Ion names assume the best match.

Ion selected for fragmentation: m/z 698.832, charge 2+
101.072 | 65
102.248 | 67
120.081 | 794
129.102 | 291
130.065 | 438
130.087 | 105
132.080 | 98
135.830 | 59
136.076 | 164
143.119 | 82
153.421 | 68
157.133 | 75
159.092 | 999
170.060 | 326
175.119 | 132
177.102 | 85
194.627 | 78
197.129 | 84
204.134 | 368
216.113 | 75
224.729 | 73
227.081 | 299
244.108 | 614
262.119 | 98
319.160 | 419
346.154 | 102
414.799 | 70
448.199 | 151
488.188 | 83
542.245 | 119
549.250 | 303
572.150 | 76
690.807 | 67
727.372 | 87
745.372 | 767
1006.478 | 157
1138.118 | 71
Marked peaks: 204.134 y2; 319.160 y3; 549.250 y5; 745.372 y7; 1006.478 y10; 244.108 b2; 448.199 b4; 129.102 y1-H2O; 130.087 y1-NH3; 216.113 a2; 197.129 internal PV; 262.119 internal GFG; 542.245 internal PVTEN[+0.9840]; 120.081 imm. F; 159.092 imm. W
Best hit: WGFGGFPVTEN[+0.9840]GK, probability 99%
Chemical formula: C66H89N15O19
Explained intensity: 67%
Organism: Verticillium dahliae
Precursor neutral mass: 1395.649 Da

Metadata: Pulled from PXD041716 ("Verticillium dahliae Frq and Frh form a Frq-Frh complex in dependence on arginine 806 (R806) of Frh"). Taxon: Verticillium dahliae JR2. Recorded for this sample: strain: JR2; material: mycelium; medium: simulated xylem medium; time: 2 days; extract: GFP pull-down eluate. Protein digestion was performed with trypsin. The spectra were recorded on Q Exactive HF. Multiply charged fragments may be listed at their singly charged m/z, since the data were charge-deconvoluted.